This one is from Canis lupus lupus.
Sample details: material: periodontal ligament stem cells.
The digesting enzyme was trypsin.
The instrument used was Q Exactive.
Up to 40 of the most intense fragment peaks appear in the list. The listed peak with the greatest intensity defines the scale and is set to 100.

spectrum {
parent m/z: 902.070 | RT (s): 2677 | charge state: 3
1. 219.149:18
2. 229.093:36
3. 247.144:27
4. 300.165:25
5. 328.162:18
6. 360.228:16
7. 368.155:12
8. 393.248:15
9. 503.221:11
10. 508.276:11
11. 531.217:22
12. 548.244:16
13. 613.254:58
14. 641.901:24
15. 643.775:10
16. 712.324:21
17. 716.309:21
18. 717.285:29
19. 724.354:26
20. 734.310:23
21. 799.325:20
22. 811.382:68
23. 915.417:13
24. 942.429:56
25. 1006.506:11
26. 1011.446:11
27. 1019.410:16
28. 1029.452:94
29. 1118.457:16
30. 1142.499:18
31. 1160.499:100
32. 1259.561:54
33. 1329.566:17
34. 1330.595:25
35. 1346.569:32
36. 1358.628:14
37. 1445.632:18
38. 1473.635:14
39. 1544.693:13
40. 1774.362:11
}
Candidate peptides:
1. GGNVGYGEPSNQADVVMSMSTDDFVK - 99%
Mods: none
Elemental formula: C113H174N30O43S2
Calculated mass: 2703.1792 Da
Share of listed intensity explained: 80%
Bonds covered: 15 of 25
Protein: Hydroxysteroid dehydrogenase-like protein 2 (HSDL2, A0A8C0SQF5)
Protein's organism: Canis lupus
Assigned peaks:
  219.15 internal-FV-28
  229.09 b3
  247.14 internal-FV
  300.17 a4
  328.16 b4
  368.16 b5-17
  393.25 y3
  508.28 y4
  531.22 b6-17
  548.24 b6
  613.25 internal-PSNQAD
  716.31 b8-18
  717.29 b8-17
  724.35 y6
  734.31 b8
  811.38 y7
  942.43 y8
  1011.45 y9-18
  1029.45 y9
  1142.50 b12-18
  1160.50 b12
  1259.56 y11
  1346.57 b14
  1358.63 y12
  1445.63 b15
  1473.64 y13
  1544.69 b16